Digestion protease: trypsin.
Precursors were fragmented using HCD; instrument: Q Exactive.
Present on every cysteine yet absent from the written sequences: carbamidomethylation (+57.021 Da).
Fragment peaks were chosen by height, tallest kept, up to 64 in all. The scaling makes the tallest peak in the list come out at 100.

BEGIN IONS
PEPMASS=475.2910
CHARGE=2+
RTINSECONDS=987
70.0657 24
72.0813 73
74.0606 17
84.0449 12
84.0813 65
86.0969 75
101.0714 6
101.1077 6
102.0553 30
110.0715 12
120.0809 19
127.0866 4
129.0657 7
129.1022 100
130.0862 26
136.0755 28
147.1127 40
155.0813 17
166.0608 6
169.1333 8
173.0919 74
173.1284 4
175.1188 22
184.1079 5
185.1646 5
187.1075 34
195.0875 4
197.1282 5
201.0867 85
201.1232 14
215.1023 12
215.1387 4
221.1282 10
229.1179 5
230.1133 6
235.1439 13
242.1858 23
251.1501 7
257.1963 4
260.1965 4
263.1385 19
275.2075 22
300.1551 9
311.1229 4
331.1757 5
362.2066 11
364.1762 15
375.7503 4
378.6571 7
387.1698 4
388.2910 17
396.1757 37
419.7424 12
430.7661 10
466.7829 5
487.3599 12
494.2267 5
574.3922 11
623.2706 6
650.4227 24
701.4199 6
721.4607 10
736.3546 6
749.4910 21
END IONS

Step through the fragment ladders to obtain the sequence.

At charge 2+, a precursor m/z of 475.2910 gives a neutral mass of 948.567 Da.

From a start of water plus a proton (19.018), the y ions read from the C-terminal end:
y1 147.1127: +128.0949 = K
y2 275.2075: +128.0948 = K
y3 388.2910: +113.0835 = L/I
y4 487.3599: +99.0689 = V
y5 650.4227: +163.0628 = Y
y6 749.4910: +99.0683 = V
From the last y ion to the intact peptide (MH+): 200.08 = a gap that could be A + E

b series, reading in from the N-terminus, initial value a proton (1.007):
b2 201.0867: +200.0794 = a gap that could be A + E
b3 300.1551: +99.0684 = V

Putting the steps together: <200.0794>VYVLKK. This is not a full sequence. Leu and Ile weigh the same, so both are written L.

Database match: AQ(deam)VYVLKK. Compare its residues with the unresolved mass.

Gap 200.0794 -> AQ(deam) (200.080)
Total: 948.564 Da calculated, 948.567 Da from the precursor.

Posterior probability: 98%
Fragment annotation: {"y1": 147.1127, "y2": 275.2075, "y3": 388.2910, "y4": 487.3599, "y5": 650.4227, "y6": 749.4910, "b2": 201.0867, "b3": 300.1551, "y1-H2O": 129.1022, "y1-NH3": 130.0862, "y2-H2O": 257.1963, "a2": 173.0919, "Q(deam)V-CO internal": 201.1232, "Q(deam)V internal": 229.1179, "VY-CO internal": 235.1439, "LK internal": 242.1858, "VY internal": 263.1385, "VYV internal": 362.2066, "V immonium": 72.0813, "K-NH3 immonium": 84.0813, "L/I immonium": 86.0969, "K immonium": 101.1077, "Y immonium": 136.0755}